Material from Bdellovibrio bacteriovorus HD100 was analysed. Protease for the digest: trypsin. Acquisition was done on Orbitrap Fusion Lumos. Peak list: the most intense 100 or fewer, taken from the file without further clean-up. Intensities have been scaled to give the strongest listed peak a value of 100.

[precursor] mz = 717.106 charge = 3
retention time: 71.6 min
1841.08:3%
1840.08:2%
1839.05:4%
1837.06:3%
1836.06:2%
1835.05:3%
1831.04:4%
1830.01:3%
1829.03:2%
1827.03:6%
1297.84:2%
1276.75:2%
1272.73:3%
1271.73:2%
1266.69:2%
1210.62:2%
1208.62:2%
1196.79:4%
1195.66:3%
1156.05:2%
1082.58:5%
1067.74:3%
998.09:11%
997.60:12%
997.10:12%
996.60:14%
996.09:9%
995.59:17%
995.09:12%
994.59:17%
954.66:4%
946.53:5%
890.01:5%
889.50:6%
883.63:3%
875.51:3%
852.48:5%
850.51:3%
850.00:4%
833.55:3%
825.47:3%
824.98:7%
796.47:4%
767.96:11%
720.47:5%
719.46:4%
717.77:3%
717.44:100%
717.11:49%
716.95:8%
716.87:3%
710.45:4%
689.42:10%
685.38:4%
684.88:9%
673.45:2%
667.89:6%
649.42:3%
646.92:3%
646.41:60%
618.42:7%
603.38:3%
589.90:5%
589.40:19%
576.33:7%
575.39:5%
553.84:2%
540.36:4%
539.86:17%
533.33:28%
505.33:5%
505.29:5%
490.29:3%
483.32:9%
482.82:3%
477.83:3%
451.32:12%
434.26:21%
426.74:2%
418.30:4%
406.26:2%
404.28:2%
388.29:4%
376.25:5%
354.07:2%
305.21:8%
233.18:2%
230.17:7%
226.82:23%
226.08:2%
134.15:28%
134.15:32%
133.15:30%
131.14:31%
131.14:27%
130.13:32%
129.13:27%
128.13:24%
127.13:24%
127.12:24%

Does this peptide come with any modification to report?
Yes: a TMTpro tag on the N-terminus, a TMTpro tag on K10 and a TMTpro tag on K11.

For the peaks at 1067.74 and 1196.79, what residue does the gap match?
It works out to 129.05, which fits glutamate (E) (residue mass 129.04).

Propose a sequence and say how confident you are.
{"[TMTpro]-AEALYTEIAK[TMTpro]K[TMTpro]": "very strong, 99%"}

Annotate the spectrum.
127.12 [reporter] | 127.13 [reporter] | 128.13 [reporter] | 129.13 [reporter] | 130.13 [reporter] | 131.14 [reporter] | 131.14 [reporter] | 133.15 [reporter] | 134.15 [reporter] | 134.15 [reporter] | 305.21 [intact tag] | 376.25 [b1] | 451.32 [y1] | 477.83 [y3^2] | 505.29 [b2] | 576.33 [b3] | 649.42 [y6^2] | 689.42 [b4] | 717.11 [precursor^3] | 717.44 [precursor^3 isotope] | 717.77 [precursor^3 2nd isotope] | 850.00 [b10^2] | 850.51 [b10^2 isotope] | 852.48 [b5] | 883.63 [y2] | 954.66 [y3] | 1067.74 [y4] | 1082.58 [b7] | 1195.66 [b8] | 1196.79 [y5] | 1266.69 [b9] | 1297.84 [y6]

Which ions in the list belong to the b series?
b1, b2, b3, b4, b5, b7, b8, b9 and b10.